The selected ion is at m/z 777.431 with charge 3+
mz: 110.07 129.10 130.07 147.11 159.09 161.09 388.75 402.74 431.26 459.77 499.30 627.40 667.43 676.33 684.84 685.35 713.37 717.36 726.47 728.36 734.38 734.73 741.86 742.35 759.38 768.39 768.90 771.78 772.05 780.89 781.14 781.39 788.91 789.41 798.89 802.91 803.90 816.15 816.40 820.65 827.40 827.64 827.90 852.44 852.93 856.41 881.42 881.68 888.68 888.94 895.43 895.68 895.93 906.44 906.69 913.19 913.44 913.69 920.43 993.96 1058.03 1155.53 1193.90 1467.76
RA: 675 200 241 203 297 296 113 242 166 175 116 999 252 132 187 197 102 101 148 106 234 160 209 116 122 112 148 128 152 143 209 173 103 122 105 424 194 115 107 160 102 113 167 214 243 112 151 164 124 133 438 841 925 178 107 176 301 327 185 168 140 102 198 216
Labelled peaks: y1 +K 147.11, y6 627.40, y7 +V 726.47, b12(2+) 684.84, b13 +V 1467.76, b13(2+) 734.38, b14(2+) +H 802.91, b15(2+) +V 852.44, y1-H2O 129.10, b8-H2O 920.43, b12-NH3(2+) 676.33, imm. H 110.07, b12(2+) isotope 685.35
Leading candidate: EDLEGHRTLFIGVHVPLGGRK
P(correct): 0.90
Mods: none
Formula: C104H168N32O29
Calculated monoisotopic mass: 2329.2655 Da
Explained intensity: 29%
Bond coverage: 5 of 20
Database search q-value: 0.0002
Species: Mus musculus
Measured neutral mass: 2329.271 Da

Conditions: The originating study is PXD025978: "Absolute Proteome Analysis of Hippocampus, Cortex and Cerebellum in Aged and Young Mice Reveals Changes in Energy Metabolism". The sample was sourced from Mus musculus. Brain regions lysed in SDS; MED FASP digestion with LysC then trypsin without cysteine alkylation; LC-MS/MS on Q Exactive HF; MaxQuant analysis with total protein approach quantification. Recorded for this sample: strain: C57BL/10J; extract: SDS lysate, MED FASP LysC and trypsin digest. The protease here was trypsin. MS instrument: Q Exactive HF | fragmentation: HCD.